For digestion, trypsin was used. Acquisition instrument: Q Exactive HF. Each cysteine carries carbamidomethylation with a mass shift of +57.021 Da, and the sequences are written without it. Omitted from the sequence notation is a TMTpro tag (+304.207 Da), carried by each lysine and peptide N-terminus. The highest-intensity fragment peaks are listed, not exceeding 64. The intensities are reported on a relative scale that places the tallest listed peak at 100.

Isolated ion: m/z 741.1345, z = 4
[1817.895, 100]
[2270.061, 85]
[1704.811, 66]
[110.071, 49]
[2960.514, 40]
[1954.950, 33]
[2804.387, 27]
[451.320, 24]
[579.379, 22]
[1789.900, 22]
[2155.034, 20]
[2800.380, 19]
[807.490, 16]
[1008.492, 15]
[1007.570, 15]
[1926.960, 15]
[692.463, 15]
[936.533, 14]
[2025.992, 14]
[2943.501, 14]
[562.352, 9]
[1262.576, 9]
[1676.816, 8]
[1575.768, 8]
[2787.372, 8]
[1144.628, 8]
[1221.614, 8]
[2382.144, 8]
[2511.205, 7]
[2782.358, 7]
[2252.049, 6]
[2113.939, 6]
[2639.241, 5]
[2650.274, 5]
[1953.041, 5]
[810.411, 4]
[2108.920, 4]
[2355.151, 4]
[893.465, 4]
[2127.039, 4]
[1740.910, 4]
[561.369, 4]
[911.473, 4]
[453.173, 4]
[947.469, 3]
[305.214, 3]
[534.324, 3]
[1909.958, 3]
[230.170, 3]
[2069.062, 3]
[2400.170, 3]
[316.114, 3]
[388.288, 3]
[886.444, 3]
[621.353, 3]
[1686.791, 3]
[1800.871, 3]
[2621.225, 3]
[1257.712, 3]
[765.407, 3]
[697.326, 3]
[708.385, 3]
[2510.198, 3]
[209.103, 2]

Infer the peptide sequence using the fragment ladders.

The precursor has m/z 741.1345 and charge 4+, which gives a neutral mass of 2960.509 Da.

The y ladder begins at 19.018 (water plus a proton) and is read from the C-terminus:
y1 451.320: +432.302 = K(+304.21)
y2 579.379: +128.059 = Q
y3 692.463: +113.084 = L/I
y4 807.490: +115.027 = D
y5 936.533: +129.043 = E
y6 1007.570: +71.037 = A
y7 1144.628: +137.058 = H
y8 1257.712: +113.084 = L/I
y? 1740.910: +483.198 = residues not identified by this step
y? 2069.062: +328.152 = residues not identified by this step
End of the y ladder to MH+: 892.45 = residues not identified by this step

The b series goes from the N-terminus, and its starting value is a proton (1.007):
b2 534.324: +533.317 = a gap consistent with Q + T, after taking off the terminal +304.21
b3 621.353: +87.029 = S
b4 708.385: +87.032 = S
b5 765.407: +57.022 = G
b6 893.465: +128.058 = Q
b7 1008.492: +115.027 = D
b9 1221.614: +213.122 = a gap consistent with G + R, or N + V
b? 1575.768: +354.154 = residues not identified by this step
b? 1704.811: +129.043 = E
b? 1817.895: +113.084 = L/I
b? 1954.950: +137.055 = H
b? 2025.992: +71.042 = A
b? 2155.034: +129.042 = E
b? 2270.061: +115.027 = D
b? 2511.205: +241.144 = a gap consistent with L/I + Q
The last b ion falls 432.30 short of MH+ minus water, which corresponds to K(+304.21)

Reading, N- to C-terminus: {533.317}SSGQD{213.122}{354.154}ELHAEDLQK (unresolved stretches are given as masses). I and L are not distinguished.

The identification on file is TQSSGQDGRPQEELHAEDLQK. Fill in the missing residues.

533.317 Da is [+304.2071]-TQ, whose residues add up to 533.313.
213.122 Da is GR, whose residues add up to 213.123.
354.154 Da is PQE, whose residues add up to 354.154.
Peptide mass: 2960.508 Da (calculated).

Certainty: 99%
Peak labels:
1817.895  b14
2270.061  b18
1704.811  b13
110.071  immonium H
1954.950  b15
451.320  y1
579.379  y2
1789.900  a14
2155.034  b17
807.490  y4
1008.492  b7
1007.570  y6
1926.960  a15
692.463  y3
936.533  y5
2025.992  b16
562.352  y2-NH3
1676.816  a13
1575.768  b12
1144.628  y7
1221.614  b9
2511.205  b20
2252.049  b18-H2O
893.465  b6
2127.039  a17
1740.910  y12
561.369  y2-H2O
453.173  HAED internal
305.214  cleaved tag
534.324  b2
2069.062  y15
316.114  AED internal
621.353  b3
1686.791  b13-H2O
1800.871  b14-NH3
1257.712  y8
765.407  b5
708.385  b4
209.103  HA internal